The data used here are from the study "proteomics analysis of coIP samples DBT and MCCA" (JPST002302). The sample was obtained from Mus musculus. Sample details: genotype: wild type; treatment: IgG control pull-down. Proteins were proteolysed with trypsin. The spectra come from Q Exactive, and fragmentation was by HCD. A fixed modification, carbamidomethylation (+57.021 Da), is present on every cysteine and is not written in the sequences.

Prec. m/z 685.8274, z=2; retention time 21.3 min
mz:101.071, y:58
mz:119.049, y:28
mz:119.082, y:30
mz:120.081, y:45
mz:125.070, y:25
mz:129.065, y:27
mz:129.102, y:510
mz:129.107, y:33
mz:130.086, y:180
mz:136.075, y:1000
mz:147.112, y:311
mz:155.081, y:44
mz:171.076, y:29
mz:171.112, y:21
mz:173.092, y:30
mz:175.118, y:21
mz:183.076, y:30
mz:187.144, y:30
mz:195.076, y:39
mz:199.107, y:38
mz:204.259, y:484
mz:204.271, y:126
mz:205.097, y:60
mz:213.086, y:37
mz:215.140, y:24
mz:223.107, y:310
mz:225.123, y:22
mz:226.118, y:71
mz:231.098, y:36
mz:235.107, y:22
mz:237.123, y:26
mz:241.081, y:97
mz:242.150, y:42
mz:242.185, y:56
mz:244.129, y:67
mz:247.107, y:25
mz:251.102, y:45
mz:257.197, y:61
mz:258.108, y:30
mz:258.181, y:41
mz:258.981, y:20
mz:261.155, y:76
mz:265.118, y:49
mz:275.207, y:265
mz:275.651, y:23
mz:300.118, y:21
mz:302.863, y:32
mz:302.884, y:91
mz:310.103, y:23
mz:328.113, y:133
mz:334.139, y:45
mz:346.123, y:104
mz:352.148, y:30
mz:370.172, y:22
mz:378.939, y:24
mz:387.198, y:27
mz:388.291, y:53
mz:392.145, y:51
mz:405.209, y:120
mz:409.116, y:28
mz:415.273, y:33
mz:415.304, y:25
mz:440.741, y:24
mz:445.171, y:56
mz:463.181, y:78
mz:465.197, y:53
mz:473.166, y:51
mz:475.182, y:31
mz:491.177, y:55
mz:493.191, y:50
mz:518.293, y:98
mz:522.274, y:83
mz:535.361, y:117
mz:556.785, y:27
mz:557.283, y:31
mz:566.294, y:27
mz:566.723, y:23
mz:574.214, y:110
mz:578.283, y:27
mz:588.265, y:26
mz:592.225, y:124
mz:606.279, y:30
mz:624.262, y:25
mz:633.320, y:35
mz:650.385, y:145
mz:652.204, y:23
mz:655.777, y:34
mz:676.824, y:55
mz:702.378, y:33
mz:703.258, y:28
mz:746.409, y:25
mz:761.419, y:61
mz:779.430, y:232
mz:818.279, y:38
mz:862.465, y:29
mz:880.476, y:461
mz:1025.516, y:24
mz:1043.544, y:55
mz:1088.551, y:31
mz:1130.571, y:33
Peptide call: [-17.0265]-QESYTEDFIKK
Conf.: 99%
Calculated mass: 1369.6402 Da
Explained intensity: 69%
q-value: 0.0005
Protein match: Small ribosomal subunit protein uS9m (Mrps9, Q9D7N3)
Residues: 66-76
Protein's organism: Mus musculus
Precursor neutral mass: 1369.640 Da
Residues the ladder does not order: Q1-E2
What each peak is:
ion	m/z
Imm-Y	136.075
y(1)-H2O	129.102
y(7)	880.476
y(1)	147.112
internal SY-CO	223.107
y(2)	275.207
y(6)	779.430
y(1)-NH3	130.086
y(5)	650.385
b(3)	328.113
b(5)	592.225
y(4)	535.361
b(5)-H2O	574.214
internal TED	346.123
b(2)	241.081
y(8) 2+	522.274
a(4)	463.181
y(2)-H2O	257.197
y(6)-H2O	761.419
Imm-Q	101.071
internal IK	242.185
b(4)	491.177
y(8)	1043.544
precursor-H2O 2+	676.824
y(3)	388.291
internal EDF	392.145
b(4)-H2O	473.166
internal TEDF	493.191
internal YT	265.118
Imm-F	120.081
internal SYT-H2O	334.139
internal SY	251.102
y(2)-NH3	258.181
b(7)-H2O	818.279
a(2)	213.086
internal TE	231.098
y(9)	1130.571
y(9)-H2O 2+ M+1	557.283
internal SYT	352.148
y(7)-H2O	862.465
b(6)-H2O	703.258
y(9)-H2O 2+	556.785
internal YT-CO	237.123
internal YT-H2O	247.107
y(7) 2+	440.741
b(3)-H2O	310.103
a(3)	300.118